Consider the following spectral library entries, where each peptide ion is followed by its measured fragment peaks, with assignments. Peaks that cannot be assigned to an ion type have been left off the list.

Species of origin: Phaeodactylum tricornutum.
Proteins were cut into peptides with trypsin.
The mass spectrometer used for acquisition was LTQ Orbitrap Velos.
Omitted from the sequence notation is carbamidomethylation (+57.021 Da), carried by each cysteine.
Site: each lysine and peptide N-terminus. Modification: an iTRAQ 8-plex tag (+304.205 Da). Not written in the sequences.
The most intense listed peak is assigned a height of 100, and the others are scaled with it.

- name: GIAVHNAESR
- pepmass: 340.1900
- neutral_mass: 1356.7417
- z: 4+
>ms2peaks
357.17  100 (y6(2+))
362.23  97 (b1)
442.22  82 (y8(2+))
576.27  59 (y5)
713.33  45 (y6)
406.70  28 (y7(2+))
143.12  22 (internal-AV-28)
110.07  21 (imm(H))
262.15  20 (y2)
462.23  16 (y4)
883.44  11 (y8)
171.11  10 (internal-AV)
308.17  9 (internal-AVH)
498.77  9 (y9(2+))
475.31  9 (b2)
812.40  8 (y7)
391.19  6 (y3)
175.12  6 (y1)
433.71  6 (y8-17(2+))
237.13  6 (internal-VH)
348.66  4 (y6-17(2+))
252.11  4 (internal-HN)
Est. probability: 0.99

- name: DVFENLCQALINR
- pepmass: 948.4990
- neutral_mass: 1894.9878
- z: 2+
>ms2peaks
420.24  100 (b1)
175.12  27 (y1)
519.31  21 (b2)
1476.77  19 (y12)
1377.69  18 (y11)
909.46  15 (b5)
1101.58  13 (y9)
1230.63  12 (y10)
272.14  11 (y2-17)
491.31  10 (a2)
874.46  10 (y7)
795.42  9 (b4)
289.16  9 (y2)
666.37  9 (b3)
360.13  9 (internal-CQA)
1022.55  8 (b6)
586.36  8 (y5)
987.54  7 (y8)
714.42  7 (y6)
402.25  7 (y3)
289.10  7 (internal-CQ)
473.22  6 (internal-LCQA)
133.04  5 (imm(C(cam)))
515.33  5 (y4)
112.09  5 (imm(R-17))
391.16  4 (internal-FEN)
305.21  4 (intact tag)
638.38  4 (a3)
385.22  4 (y3-17)
1213.61  3 (y10-17)
277.12  3 (internal-FE)
1084.56  3 (y9-17)
158.09  3 (y1-17)
228.13  3 (internal-NL)
313.19  3 (internal-QAL)
767.42  3 (a4)
244.09  3 (internal-EN)
Est. probability: 0.99